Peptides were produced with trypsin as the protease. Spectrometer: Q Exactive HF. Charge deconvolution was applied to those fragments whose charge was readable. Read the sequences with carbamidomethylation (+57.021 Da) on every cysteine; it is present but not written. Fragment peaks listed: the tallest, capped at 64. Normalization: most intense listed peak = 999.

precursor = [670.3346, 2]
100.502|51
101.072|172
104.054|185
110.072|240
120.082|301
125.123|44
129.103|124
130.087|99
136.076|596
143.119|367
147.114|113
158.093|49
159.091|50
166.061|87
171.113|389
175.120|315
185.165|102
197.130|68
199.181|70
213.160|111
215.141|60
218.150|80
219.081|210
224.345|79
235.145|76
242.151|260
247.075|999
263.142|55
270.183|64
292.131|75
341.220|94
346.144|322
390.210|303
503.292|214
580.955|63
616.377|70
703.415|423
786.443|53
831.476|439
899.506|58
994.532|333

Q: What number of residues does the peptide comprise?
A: Its length is 12 residues.

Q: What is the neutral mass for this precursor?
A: The neutral mass is 1338.655 Da, from (m/z − 1.00728) × 2.

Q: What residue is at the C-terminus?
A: Arginine [R].

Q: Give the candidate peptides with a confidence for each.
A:
#1 MDVYQSILGGTR - 0.99

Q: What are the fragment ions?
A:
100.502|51 ?
101.072|172 imm(Q)
104.054|185 imm(M)
110.072|240 ?
120.082|301 ?
125.123|44 ?
129.103|124 ?
130.087|99 ?
136.076|596 imm(Y)
143.119|367 internal LG-CO
147.114|113 ?
158.093|49 y_1-NH3
159.091|50 ?
166.061|87 ?
171.113|389 internal LG
175.120|315 y_1
185.165|102 ?
197.130|68 ?
199.181|70 ?
213.160|111 ?
215.141|60 ?
218.150|80 ?
219.081|210 a_2
224.345|79 ?
235.145|76 internal VY-CO
242.151|260 ?
247.075|999 b_2
263.142|55 internal VY
270.183|64 ?
292.131|75 internal YQ
341.220|94 internal ILGG
346.144|322 b_3
390.210|303 y_4
503.292|214 y_5
580.955|63 ?
616.377|70 y_6
703.415|423 y_7
786.443|53 ?
831.476|439 y_8
899.506|58 ?
994.532|333 y_9